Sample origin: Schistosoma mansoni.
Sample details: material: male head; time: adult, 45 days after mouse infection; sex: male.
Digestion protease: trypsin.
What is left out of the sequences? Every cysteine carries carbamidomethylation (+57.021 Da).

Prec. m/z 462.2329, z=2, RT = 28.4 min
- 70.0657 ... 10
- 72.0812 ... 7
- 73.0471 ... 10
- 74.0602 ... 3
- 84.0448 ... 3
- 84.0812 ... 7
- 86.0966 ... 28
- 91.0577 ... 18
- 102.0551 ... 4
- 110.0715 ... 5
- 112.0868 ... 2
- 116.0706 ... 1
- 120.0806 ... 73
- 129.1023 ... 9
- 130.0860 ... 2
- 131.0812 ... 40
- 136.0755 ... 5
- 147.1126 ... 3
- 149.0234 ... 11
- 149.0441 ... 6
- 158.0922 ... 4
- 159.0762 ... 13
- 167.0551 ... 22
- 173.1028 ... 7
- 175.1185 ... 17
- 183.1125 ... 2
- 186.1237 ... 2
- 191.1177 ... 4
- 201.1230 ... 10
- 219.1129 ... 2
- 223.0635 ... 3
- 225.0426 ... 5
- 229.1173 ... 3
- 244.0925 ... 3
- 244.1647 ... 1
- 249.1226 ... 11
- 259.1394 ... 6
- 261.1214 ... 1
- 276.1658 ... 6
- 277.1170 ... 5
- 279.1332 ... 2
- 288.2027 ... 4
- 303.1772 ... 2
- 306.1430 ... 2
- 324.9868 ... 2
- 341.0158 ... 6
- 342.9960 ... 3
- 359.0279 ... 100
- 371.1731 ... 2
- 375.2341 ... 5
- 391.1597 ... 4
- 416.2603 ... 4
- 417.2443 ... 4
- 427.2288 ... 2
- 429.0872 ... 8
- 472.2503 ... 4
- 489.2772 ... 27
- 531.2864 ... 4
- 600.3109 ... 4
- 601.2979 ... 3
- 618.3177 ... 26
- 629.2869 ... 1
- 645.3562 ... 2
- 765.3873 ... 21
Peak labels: 72.08 [Imm-V]; 74.06 [Imm-T]; 84.04 [Imm-E-H2O]; 102.06 [Imm-E]; 112.09 [Imm-R-NH3]; 120.08 [Imm-F]; 131.08 [a2+]; 158.09 [y1-NH3+]; 159.08 [b2+]; 175.12 [y1+]; 183.11 [internal-VT-H2O]; 191.12 [internal-AF-CO]; 201.12 [internal-VT]; 219.11 [internal-AF]; 244.09 [internal-EN]; 249.12 [internal-FE-CO]; 259.14 [y2-NH3+]; 276.17 [y2+]; 277.12 [internal-FE]; 306.14 [b3+]; 375.23 [y3+]; 391.16 [internal-FEN]; 472.25 [y4-NH3+]; 489.28 [y4+]; 600.31 [y5-H2O+]; 601.30 [y5-NH3+]; 618.32 [y5+]; 765.39 [y6+]
Matches: {"SAFENVTR": 0.99}
Modifications: none
Mass error: +0.4 ppm
Matched intensity: 50%
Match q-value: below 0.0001
Protein match: Putative nadh-ubiquinone oxidoreductase 1, chain (G4VRD9)
Position in protein: 46-53
Stretches of unproven order: S1-A2